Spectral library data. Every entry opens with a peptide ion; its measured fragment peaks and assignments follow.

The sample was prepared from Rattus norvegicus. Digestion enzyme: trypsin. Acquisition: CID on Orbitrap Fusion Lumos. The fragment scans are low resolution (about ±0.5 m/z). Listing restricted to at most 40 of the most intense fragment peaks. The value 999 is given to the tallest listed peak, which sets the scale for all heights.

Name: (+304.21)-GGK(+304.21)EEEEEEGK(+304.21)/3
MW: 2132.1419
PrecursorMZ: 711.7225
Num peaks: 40
451.3 33 y1
490.8 49 b4++
508.4 199 y2
509.3 32 y2 isotope
555.4 100 b5++
619.7 140 b6++
620.4 73
622.5 60
637.5 110 y3
684.5 191 b7++
705.8 111 p-H2O+++
735.2 32
749.0 176 b8++
766.4 86 y4
813.4 157 b9++
814.1 132
842.5 30
851.2 29
886.7 43 y10++
895.5 57 y5
915.2 97
943.7 26
951.3 138
952.4 124
953.1 85
978.1 165
979.3 111
980.3 71
981.2 75
986.9 999
987.7 643
988.8 933
989.8 697
990.7 128
1000.9 28
1001.8 34
1002.8 49
1024.5 55 y6
1153.6 38 y7
1812.8 30
Est. probability: 0.99

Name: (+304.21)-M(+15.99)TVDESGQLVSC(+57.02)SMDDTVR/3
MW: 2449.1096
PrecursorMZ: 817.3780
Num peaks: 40
490.4 70 y4
492.4 63
512.0 64
576.1 73
585.0 135 b8++ or y10++
605.4 129 y5
632.8 61
641.6 999 b9++
642.4 133
652.4 155 b3
653.4 57 b3 isotope
682.1 56 b10-H2O++
690.9 276 b10++
691.6 536
702.5 103
734.6 239 b11++ or y13++
735.4 91
736.4 78
781.5 53
805.7 193
896.5 107 b5
914.7 57 b14-H2O++
936.7 135
983.4 171 y8
984.4 138
1052.5 69 y9-H2O
1053.4 64
1070.5 393 y9
1071.5 285 y9 isotope
1072.5 85
1089.3 119 b17++
1090.1 65
1129.9 177
1130.6 119
1138.9 79
1168.6 61 b8
1169.6 168 y10
1170.5 125 y10 isotope
1380.7 68 b10
1381.8 82
Est. probability: 0.99

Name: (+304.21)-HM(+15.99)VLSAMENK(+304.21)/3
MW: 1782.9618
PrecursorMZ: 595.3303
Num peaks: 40
344.9 177 b3++
401.4 266 b4++
417.2 223
418.3 296
451.3 405 y1
471.4 686 b6-H2O++
480.5 431 b6++
513.5 280
531.6 262
546.0 430 b7++
548.4 311
564.0 197
565.4 624 y2
566.5 237 y2 isotope
574.6 291
577.3 284
578.4 252
579.5 896
583.6 345
586.4 999
587.2 325
589.5 473
610.2 426 b8++
610.9 306
625.1 212
644.5 221
659.2 178
667.6 401 b9++
694.5 384 y3
772.4 278
773.6 348
825.4 193 y4
1028.6 286
1029.6 456
1030.6 294
1031.6 204
1032.6 292
1033.6 309
1034.7 218
1035.6 284
Est. probability: 0.98

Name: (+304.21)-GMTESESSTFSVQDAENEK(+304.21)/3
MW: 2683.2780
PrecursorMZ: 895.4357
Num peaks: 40
451.4 656 y1
452.3 146 y1 isotope
514.1 218
580.4 320 y2
581.4 144 y2 isotope
590.0 376
599.1 359 b9-H2O++
672.6 733 b10-H2O++
673.5 182
694.4 546 y3
695.4 238
707.0 187
716.0 352 b11-H2O++
723.4 169 b4
756.6 165
765.7 500
823.5 363 y4
824.5 185 y4 isotope
864.7 215 y13-H2O++
873.6 160 y13++
877.7 310
878.4 224
883.9 411
931.7 172 b15++
939.4 240 b6
940.5 153 b6 isotope
1009.5 407 y6
1010.6 292 y6 isotope
1026.6 156 b7
1103.6 148
1113.6 158 b8
1117.9 999 b18++
1118.6 468
1120.6 187 y7-NH3
1137.6 373 y7
1138.6 268 y7 isotope
1214.6 188 b9
1361.7 225 b10
1362.6 212 b10 isotope
1548.8 148
Est. probability: 0.99